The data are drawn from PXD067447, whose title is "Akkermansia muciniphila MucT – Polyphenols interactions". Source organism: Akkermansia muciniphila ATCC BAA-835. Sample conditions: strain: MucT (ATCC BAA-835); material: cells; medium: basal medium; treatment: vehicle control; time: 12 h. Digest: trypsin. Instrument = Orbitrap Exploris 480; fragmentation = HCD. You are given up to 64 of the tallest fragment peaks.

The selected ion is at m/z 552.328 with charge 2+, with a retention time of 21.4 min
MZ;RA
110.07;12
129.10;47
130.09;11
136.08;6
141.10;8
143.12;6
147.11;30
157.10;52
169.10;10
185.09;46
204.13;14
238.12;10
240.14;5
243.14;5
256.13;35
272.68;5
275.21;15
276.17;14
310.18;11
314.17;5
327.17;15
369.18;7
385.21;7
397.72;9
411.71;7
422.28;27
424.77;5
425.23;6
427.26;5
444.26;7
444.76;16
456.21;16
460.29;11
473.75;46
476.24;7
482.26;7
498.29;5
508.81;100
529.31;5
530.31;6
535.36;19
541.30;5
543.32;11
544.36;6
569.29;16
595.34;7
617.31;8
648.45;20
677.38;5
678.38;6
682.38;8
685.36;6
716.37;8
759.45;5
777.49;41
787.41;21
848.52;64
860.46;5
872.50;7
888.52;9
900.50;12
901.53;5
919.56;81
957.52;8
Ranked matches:
  SPAAEIIFKK - 99%
Formula: C52H86N12O14
Calculated mass: 1102.6386 Da
Intensity explained: 73%
Bond coverage: 9 of 9
Protein: Protein tyrosine phosphatase (Amuc_0736, B2UQ37)
Residues: 20-29
Precursor neutral mass: 1102.641 Da
Fragment assignments: {"129.10": "y(1)-H2O", "130.09": "y(1)-NH3", "141.10": "int PA-CO", "147.11": "y(1)", "157.10": "a(2)", "169.10": "int PA", "185.09": "b(2)", "238.12": "b(3)-H2O", "240.14": "int PAA", "243.14": "int EI", "256.13": "b(3)", "275.21": "y(2)", "276.17": "int FK", "314.17": "int AEI", "327.17": "b(4)", "369.18": "int PAAE", "385.21": "int AAEI", "422.28": "y(3)", "424.77": "y(7) 2+", "427.26": "int AEII", "456.21": "b(5)", "460.29": "y(8) 2+", "482.26": "int PAAEI", "508.81": "y(9) 2+", "535.36": "y(4)", "541.30": "a(6)", "543.32": "precursor-H2O 2+", "569.29": "b(6)", "595.34": "int PAAEII", "648.45": "y(5)", "682.38": "b(7)", "777.49": "y(6)", "848.52": "y(7)", "919.56": "y(8)"}
Probably co-isolated: RISMEVALGK, charge 2, m/z 552.31; its peaks: y(2) 204.13, b(5) 617.31, b(6) 716.37, b(7) 787.41, b(8) 900.50, b(9) 957.52